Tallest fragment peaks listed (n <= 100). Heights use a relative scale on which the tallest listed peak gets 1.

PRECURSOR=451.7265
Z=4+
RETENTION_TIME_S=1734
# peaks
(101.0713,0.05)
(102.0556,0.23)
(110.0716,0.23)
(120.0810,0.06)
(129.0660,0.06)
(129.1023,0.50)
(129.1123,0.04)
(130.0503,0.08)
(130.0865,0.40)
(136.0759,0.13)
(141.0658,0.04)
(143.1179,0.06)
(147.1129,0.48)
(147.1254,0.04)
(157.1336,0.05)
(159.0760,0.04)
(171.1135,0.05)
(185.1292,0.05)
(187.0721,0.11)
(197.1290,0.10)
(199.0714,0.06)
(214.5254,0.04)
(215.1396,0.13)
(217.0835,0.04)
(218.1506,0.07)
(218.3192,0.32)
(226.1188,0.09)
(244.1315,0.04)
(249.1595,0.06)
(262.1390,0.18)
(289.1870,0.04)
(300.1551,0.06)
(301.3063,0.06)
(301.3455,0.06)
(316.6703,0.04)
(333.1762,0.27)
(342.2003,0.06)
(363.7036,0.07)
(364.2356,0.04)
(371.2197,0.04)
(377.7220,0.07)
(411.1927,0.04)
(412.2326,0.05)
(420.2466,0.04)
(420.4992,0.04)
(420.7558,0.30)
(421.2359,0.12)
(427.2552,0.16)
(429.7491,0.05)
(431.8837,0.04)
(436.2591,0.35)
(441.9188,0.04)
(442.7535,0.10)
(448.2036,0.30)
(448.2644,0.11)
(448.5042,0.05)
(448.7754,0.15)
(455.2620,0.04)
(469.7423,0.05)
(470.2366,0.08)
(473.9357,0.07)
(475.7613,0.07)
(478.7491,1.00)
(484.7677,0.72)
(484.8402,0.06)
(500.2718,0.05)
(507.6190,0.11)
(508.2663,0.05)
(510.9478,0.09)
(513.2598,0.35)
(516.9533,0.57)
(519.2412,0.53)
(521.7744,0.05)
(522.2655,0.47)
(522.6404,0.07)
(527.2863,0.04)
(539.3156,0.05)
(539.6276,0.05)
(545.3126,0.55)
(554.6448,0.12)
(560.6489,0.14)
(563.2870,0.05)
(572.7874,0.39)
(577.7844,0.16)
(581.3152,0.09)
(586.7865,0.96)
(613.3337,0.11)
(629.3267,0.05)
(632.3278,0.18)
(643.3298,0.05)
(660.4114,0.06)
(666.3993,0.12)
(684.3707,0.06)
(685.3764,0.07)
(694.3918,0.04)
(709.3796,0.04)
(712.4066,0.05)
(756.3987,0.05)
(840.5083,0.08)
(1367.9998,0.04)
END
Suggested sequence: RARLGEASDSELADADK (secure, 99%)
Modified residues: none | Molecular formula: C72H122N24O30 | Error: +0.6 ppm | Share of listed intensity explained: 49% | Backbone bonds with an ion: 11 of 16 | Species: Mus musculus
Assigned peaks:
147.11	y1 +K
262.14	y2 +D
333.18	y3 +A
448.20	y4 +D
519.24	y5 +A
632.33	y6 +L
316.67	y6^2+
342.20	b6^2+
377.72	b7^2+ +A
421.24	b8^2+ +S
478.75	b9^2+ +D
522.27	b10^2+ +S
586.79	b11^2+ +E
643.33	b12^2+ +L
129.10	y1-H2O
130.09	y1-NH3
244.13	y2-H2O
412.23	b8-H2O^2+
469.74	b9-H2O^2+
470.24	b9-NH3^2+
513.26	b10-H2O^2+
577.78	b11-H2O^2+
129.11	a1
141.07	int AS-H2O
143.12	int LG-CO
157.13	int LA-CO
159.08	int AS
171.11	int LG
185.13	int LA
187.07	int GE
199.07	int SE-H2O
217.08	int SE
300.16	int LGE
102.06	imm. E

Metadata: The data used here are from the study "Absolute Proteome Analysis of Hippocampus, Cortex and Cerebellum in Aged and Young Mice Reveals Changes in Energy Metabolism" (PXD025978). Taxon: Mus musculus. The sample: strain: C57BL/10J; extract: SDS lysate, MED FASP LysC and trypsin digest. Peptides were produced with trypsin as the protease. Setup: Q Exactive HF, HCD.